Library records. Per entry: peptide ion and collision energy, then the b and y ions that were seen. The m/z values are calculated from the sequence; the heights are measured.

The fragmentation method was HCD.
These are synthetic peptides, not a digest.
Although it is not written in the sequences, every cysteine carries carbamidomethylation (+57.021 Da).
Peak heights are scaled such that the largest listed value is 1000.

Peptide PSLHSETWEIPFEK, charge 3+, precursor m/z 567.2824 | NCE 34
<peaks>
productMz = 147.113 | rel = 175 | label = y1
productMz = 185.092 | rel = 48 | label = b2
productMz = 218.121 | rel = 66 | label = b4^2
productMz = 260.642 | rel = 106 | label = y4^2
productMz = 261.637 | rel = 36 | label = b5^2
productMz = 276.155 | rel = 211 | label = y2
productMz = 326.158 | rel = 65 | label = b6^2
productMz = 376.682 | rel = 50 | label = b7^2
productMz = 423.224 | rel = 151 | label = y3
productMz = 435.235 | rel = 133 | label = b4
productMz = 469.722 | rel = 48 | label = b8^2
productMz = 520.277 | rel = 1000 | label = y4
productMz = 534.243 | rel = 27 | label = b9^2
productMz = 633.306 | rel = 56 | label = y10^2
productMz = 633.361 | rel = 191 | label = y5
productMz = 651.310 | rel = 87 | label = b6
productMz = 701.836 | rel = 35 | label = y11^2
productMz = 752.357 | rel = 188 | label = b7
productMz = 762.403 | rel = 151 | label = y6
productMz = 938.437 | rel = 119 | label = b8
productMz = 948.483 | rel = 77 | label = y7
productMz = 1067.479 | rel = 149 | label = b9
</peaks>

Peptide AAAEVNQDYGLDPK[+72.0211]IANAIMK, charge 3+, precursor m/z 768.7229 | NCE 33
<peaks>
productMz = 143.081 | rel = 130 | label = b2
productMz = 147.113 | rel = 166 | label = y1
productMz = 214.119 | rel = 140 | label = b3
productMz = 278.153 | rel = 245 | label = y2
productMz = 343.161 | rel = 300 | label = b4
productMz = 391.237 | rel = 70 | label = y3
productMz = 442.230 | rel = 103 | label = b5
productMz = 462.274 | rel = 62 | label = y4
productMz = 480.781 | rel = 31 | label = y8^2
productMz = 529.307 | rel = 1000 | label = y9^2
productMz = 556.273 | rel = 41 | label = b6
productMz = 576.317 | rel = 124 | label = y5
productMz = 586.821 | rel = 46 | label = y10^2
productMz = 647.354 | rel = 457 | label = y6
productMz = 684.331 | rel = 63 | label = b7
productMz = 760.439 | rel = 466 | label = y7
productMz = 799.358 | rel = 128 | label = b8
productMz = 960.555 | rel = 164 | label = y8
productMz = 962.421 | rel = 55 | label = b9
productMz = 1019.443 | rel = 109 | label = b10
productMz = 1057.607 | rel = 781 | label = y9
productMz = 1132.527 | rel = 28 | label = b11
productMz = 1172.634 | rel = 176 | label = y10
productMz = 1247.554 | rel = 65 | label = b12
productMz = 1285.718 | rel = 16 | label = y11
productMz = 1342.740 | rel = 36 | label = y12
</peaks>

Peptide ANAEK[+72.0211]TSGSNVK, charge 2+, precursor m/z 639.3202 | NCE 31
<peaks>
productMz = 147.113 | rel = 532 | label = y1
productMz = 186.087 | rel = 1000 | label = b2
productMz = 246.181 | rel = 64 | label = y2
productMz = 257.124 | rel = 373 | label = b3
productMz = 360.224 | rel = 54 | label = y3
productMz = 386.167 | rel = 197 | label = b4
productMz = 446.740 | rel = 91 | label = y8^2
productMz = 447.256 | rel = 127 | label = y4
productMz = 504.278 | rel = 140 | label = y5
productMz = 516.733 | rel = 45 | label = b10^2
productMz = 546.780 | rel = 97 | label = y10^2
productMz = 586.283 | rel = 216 | label = b5
productMz = 591.310 | rel = 342 | label = y6
productMz = 603.802 | rel = 60 | label = y11^2
productMz = 692.357 | rel = 716 | label = y7
productMz = 774.363 | rel = 32 | label = b7
productMz = 892.473 | rel = 362 | label = y8
productMz = 1021.516 | rel = 251 | label = y9
productMz = 1092.553 | rel = 82 | label = y10
</peaks>